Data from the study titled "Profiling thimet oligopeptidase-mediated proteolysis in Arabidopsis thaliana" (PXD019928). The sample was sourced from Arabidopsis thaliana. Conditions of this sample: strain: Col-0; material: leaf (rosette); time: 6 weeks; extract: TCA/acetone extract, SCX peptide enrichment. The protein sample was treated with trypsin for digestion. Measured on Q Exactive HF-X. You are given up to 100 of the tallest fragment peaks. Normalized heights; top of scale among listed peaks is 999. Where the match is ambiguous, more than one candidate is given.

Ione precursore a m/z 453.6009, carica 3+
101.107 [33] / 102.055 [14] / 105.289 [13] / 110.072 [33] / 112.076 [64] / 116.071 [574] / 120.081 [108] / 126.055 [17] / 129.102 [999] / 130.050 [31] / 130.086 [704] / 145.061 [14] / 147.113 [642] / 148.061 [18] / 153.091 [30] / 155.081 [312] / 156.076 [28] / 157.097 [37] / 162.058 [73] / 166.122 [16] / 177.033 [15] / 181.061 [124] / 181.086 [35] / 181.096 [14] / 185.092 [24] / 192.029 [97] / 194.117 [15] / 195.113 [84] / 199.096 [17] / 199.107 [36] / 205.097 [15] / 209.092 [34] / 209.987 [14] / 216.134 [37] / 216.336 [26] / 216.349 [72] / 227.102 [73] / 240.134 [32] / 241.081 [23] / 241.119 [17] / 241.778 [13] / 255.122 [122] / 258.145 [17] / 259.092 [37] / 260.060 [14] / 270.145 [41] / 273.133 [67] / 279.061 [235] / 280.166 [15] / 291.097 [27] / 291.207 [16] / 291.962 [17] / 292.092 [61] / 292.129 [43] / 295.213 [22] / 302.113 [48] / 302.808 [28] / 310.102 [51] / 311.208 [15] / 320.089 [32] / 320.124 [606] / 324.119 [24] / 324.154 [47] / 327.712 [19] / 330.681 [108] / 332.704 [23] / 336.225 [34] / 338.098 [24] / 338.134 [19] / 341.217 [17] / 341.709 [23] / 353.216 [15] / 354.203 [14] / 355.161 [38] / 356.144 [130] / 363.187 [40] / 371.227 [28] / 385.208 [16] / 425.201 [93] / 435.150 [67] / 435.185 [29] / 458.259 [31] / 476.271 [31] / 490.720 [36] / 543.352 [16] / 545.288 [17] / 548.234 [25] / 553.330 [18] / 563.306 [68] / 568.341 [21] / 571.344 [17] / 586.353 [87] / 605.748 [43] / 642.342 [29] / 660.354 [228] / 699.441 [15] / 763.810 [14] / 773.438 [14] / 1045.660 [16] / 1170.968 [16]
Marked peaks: y1 (147.113) | y3 (363.187) | y4 (476.271) | y5 (563.306) | y6 (660.354) | y6^2+ (330.681) | y7 (773.438) | b2 (258.145) | b3 (371.227) | b4 (458.259) | b5 (586.353) | b6 (699.441) | y1-18 (129.102) | y1-17 (130.086) | y5-18 (545.288) | y6-18 (642.342) | b2-18 (240.134) | b2-17 (241.119) | b3-18 (353.216) | b3-17 (354.203) | b5-18 (568.341) | b6-18^2+ (341.217) | b6-17^2+ (341.709) | a1 (101.107) | int(PSLS) (385.208) | immonium E (102.055)
Peptide: KEISKIPSLSEK
Assignment confidence: near certain, 99%
Formula: C60H107N15O20
Monoisotopic mass: 1357.7817 Da
Precursor error: -0.6 ppm
Share of listed intensity explained: 43%
Bonds covered: 9 of 11
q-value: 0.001
Precursor neutral mass: 1357.781 Da
Residues whose order the peaks leave open: K1-E2, S10-E11